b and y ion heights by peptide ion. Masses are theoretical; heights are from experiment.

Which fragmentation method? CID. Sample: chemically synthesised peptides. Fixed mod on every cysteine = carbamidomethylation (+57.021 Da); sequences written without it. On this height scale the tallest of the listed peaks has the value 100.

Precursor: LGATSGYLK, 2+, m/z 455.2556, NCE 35
	147.11: 7 y1
	171.11: 55 b2
	242.15: 25 b3
	260.20: 9 y2
	284.16: 1 y5++
	343.20: 17 b4
	370.20: 14 y7++
	398.71: 9 y8++
	423.26: 23 y3
	430.23: 11 b5
	480.28: 27 y4
	487.25: 2 b6
	567.31: 57 y5
	650.31: 9 b7
	668.36: 84 y6
	739.40: 100 y7
	763.40: 10 b8
	796.42: 79 y8

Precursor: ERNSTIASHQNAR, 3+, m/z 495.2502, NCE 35
	175.12: 5 y1
	180.60: 3 y3++
	244.63: 3 y4++
	246.16: 5 y2
	313.16: 33 y5++
	351.18: 5 b6++
	356.68: 20 y6++
	360.20: 11 y3
	386.70: 8 b7++
	392.20: 15 y7++
	400.19: 11 b3
	430.22: 7 b8++
	448.74: 7 y8++
	487.23: 43 b4
	488.26: 100 y4
	542.78: 2 y10++
	562.78: 7 b10++
	588.27: 13 b5
	619.80: 7 b11++
	625.32: 20 y5
	655.32: 7 b12++
	677.85: 16 y12++
	701.36: 15 b6
	712.35: 26 y6
	772.39: 13 b7
	783.39: 16 y7
	859.43: 8 b8

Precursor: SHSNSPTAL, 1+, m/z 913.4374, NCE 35
	312.13: 3 b3
	401.24: 22 y4
	426.17: 7 b4
	488.27: 8 y5
	513.21: 51 b5
	602.31: 7 y6
	610.26: 4 b6
	689.35: 17 y7
	711.31: 14 b7
	782.34: 100 b8
	826.41: 4 y8

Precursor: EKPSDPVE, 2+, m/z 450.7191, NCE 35
	148.06: 48 y1
	247.13: 1 y2
	344.18: 42 y3
	355.20: 10 b3
	377.19: 8 b7++
	386.20: 3 y7++
	442.23: 100 b4
	459.21: 3 y4
	557.26: 14 b5
	643.29: 34 y6
	753.38: 20 b7

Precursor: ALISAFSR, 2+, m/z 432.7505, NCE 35
	175.12: 1 y1
	185.13: 38 b2
	262.15: 5 y2
	298.21: 27 b3
	340.69: 41 y6++
	385.24: 13 b4
	397.23: 2 y7++
	409.22: 31 y3
	456.28: 14 b5
	480.26: 21 y4
	567.29: 85 y5
	603.35: 4 b6
	680.37: 100 y6
	690.38: 2 b7

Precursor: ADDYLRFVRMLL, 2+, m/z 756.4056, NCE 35
	245.19: 1 y2
	302.10: 1 b3
	467.79: 2 y7++
	524.33: 2 y8++
	532.33: 4 y4
	568.80: 7 b9++
	578.25: 1 b5
	605.86: 43 y9++
	631.40: 3 y5
	634.32: 10 b10++
	663.37: 100 y10++
	690.86: 25 b11++
	720.89: 5 y11++
	734.35: 42 b6
	778.46: 7 y6
	881.42: 2 b7
	934.57: 1 y7
	980.48: 3 b8

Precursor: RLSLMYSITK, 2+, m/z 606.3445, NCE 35
	248.16: 29 y2
	270.19: 2 b2
	357.22: 1 b3
	361.24: 6 y3
	371.69: 1 y6++
	382.71: 3 b6++
	426.23: 4 b7++
	428.24: 1 y7++
	448.28: 14 y4
	470.31: 6 b4
	528.29: 3 y9++
	533.29: 27 b9++
	601.35: 11 b5
	611.34: 2 y5
	742.38: 4 y6
	764.41: 30 b6
	851.44: 43 b7
	855.46: 1 y7
	942.50: 4 y8
	964.53: 100 b8
	1055.58: 8 y9
	1065.58: 51 b9

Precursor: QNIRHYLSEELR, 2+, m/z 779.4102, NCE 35
	243.11: 6 b2
	288.20: 82 y2
	356.19: 9 b3
	373.71: 18 y6++
	417.25: 33 y3
	455.24: 6 y7++
	463.25: 3 b7++
	506.77: 42 b8++
	512.29: 21 b4
	523.77: 6 y8++
	546.29: 9 y4
	571.29: 15 b9++
	601.82: 21 y9++
	633.32: 39 y5
	635.81: 15 b10++
	649.35: 12 b5
	658.36: 24 y10++
	692.35: 9 b11++
	715.38: 76 y11++
	746.40: 39 y6
	812.42: 12 b6
	909.47: 30 y7
	925.50: 21 b7
	1012.53: 6 b8
	1046.53: 73 y8
	1141.57: 45 b9
	1270.62: 100 b10
	1383.70: 39 b11

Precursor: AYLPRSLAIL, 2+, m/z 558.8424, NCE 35
	235.11: 21 b2
	245.19: 12 y2
	316.22: 3 y3
	348.19: 21 b3
	385.25: 3 y7++
	436.75: 25 b8++
	441.79: 22 y8++
	493.30: 100 b9++
	516.34: 2 y5
	523.32: 1 y9++
	601.35: 2 b5
	688.38: 2 b6
	769.49: 66 y7
	801.46: 9 b7
	872.50: 48 b8
	882.58: 13 y8
	985.58: 24 b9

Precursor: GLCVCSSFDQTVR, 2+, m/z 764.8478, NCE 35
	274.19: 8 y2
	331.14: 27 b3
	375.24: 23 y3
	430.21: 19 b4
	503.29: 31 y4
	550.25: 4 y9++
	590.24: 23 b5
	599.78: 8 y10++
	618.32: 42 y5
	677.27: 19 b6
	679.79: 92 y11++
	736.34: 35 y12++
	852.42: 42 y7
	911.38: 15 b8
	939.45: 65 y8
	1026.40: 19 b9
	1099.48: 100 y9
	1154.46: 15 b10
	1198.55: 38 y10
	1255.51: 8 b11
	1354.58: 15 b12